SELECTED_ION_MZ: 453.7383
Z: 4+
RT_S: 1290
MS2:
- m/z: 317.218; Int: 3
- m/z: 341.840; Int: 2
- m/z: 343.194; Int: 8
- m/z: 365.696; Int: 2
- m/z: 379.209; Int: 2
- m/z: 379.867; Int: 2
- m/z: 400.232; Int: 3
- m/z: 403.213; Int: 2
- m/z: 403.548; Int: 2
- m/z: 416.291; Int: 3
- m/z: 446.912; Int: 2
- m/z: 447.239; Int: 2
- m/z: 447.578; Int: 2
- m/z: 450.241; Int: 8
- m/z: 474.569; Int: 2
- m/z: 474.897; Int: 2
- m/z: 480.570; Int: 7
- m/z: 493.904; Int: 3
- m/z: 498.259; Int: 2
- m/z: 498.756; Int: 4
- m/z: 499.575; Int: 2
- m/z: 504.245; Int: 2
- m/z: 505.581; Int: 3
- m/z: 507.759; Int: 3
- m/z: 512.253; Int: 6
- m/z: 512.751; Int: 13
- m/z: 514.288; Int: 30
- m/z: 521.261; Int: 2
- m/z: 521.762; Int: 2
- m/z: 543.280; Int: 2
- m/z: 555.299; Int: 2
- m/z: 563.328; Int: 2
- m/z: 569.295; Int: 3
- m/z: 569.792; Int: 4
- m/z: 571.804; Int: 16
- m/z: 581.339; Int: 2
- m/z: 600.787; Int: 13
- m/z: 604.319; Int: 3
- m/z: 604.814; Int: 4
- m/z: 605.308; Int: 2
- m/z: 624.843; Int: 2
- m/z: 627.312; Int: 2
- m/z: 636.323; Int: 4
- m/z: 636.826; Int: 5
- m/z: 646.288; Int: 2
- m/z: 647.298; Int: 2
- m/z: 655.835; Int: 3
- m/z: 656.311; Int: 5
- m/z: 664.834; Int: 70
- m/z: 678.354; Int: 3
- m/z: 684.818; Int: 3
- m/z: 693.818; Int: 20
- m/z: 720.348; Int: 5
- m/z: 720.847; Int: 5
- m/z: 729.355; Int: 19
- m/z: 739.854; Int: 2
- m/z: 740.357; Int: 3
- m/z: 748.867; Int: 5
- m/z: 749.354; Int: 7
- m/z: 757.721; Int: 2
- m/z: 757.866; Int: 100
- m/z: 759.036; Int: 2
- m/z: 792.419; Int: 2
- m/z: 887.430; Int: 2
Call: ALIGEGEDYREYLRK (confident, 99%)
PTMs: none | Precursor error: +1.5 ppm | Backbone bonds with an ion: 7 of 14 | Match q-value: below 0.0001 | Species: Myxococcus xanthus
Fragment matches: 343.194 y7+++, 505.581 y12+++, 514.288 y7++, 543.280 y13+++, 571.804 y8++, 627.312 y9-H2O++, 636.323 y9++, 636.826 y9++ 13C, 655.835 y10-H2O++, 664.834 y10++, 720.348 y11-H2O++, 720.847 y11-NH3++, 729.355 y11++, 748.867 y12-H2O++, 749.354 y12-NH3++, 757.866 y12++

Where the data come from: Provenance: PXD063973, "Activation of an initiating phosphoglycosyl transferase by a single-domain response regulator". Origin (species): Myxococcus xanthus DK 1622. Sample conditions: strain: DK1622 background; material: cells. The sample was digested using trypsin. Spectra from Orbitrap Exploris 480, fragmentation method HCD.